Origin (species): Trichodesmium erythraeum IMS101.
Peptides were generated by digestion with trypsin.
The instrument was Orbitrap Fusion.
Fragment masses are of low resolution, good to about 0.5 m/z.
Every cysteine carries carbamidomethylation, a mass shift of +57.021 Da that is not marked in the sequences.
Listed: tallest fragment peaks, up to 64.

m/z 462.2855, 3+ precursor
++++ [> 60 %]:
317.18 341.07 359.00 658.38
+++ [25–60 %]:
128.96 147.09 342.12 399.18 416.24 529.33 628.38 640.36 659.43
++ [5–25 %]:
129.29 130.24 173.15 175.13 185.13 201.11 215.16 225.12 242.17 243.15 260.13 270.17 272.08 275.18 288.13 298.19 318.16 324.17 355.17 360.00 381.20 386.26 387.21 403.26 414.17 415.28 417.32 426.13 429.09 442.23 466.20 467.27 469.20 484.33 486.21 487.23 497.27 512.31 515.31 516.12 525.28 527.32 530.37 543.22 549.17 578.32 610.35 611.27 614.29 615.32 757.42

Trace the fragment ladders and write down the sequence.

Precursor: m/z 462.2855; charge: 3+; neutral mass: 1383.835 Da.

The y series is read from the C-terminus and starts from water plus a proton (19.018):
y1 147.09: +128.07 = K/Q
y2 260.13: +113.04 = L/I
y3 317.18: +57.05 = G
y4 416.24: +99.06 = V
y5 529.33: +113.09 = L/I
y6 658.38: +129.05 = E
y7 757.42: +99.04 = V
Remaining mass between the last y ion and MH+: 627.42 = an open gap

Take a proton (1.007) as the start and read the b series from the N-terminus:
b2 242.17: +241.16 = a gap that may be K/Q + L/I (this step gives no order)
b(n) 527.32: +285.15 = a gap that may be E + R, or V + W (this step gives no order)
b(n) 628.38: +101.06 = T

From these steps alone: <gap 241.16><gap 285.15>TVELVGL(K/Q). I and L are not distinguished.

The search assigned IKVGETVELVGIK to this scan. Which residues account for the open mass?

The gap of 241.16 is IK, calculated 241.179.
The gap of 285.15 is VGE, calculated 285.132.
The peptide's calculated mass is 1383.834 Da.

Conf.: 99%
Assigned peaks: y(1) (147.09), b(2)-NH3 (225.12), b(2) (242.17), y(2)-NH3 (243.15), y(2) (260.13), y(3) (317.18), b(3)-NH3 (324.17), b(4)-NH3 (381.20), y(4)-NH3 (399.18), y(4) (416.24), y(4) 13C (417.32), y(5)-NH3 (512.31), b(5) (527.32), y(5) (529.33), y(5) 13C (530.37), b(6)-H2O (610.35), b(6)-H2O 13C (611.27), b(6) (628.38), y(6) (658.38), y(6) 13C (659.43), y(7) (757.42)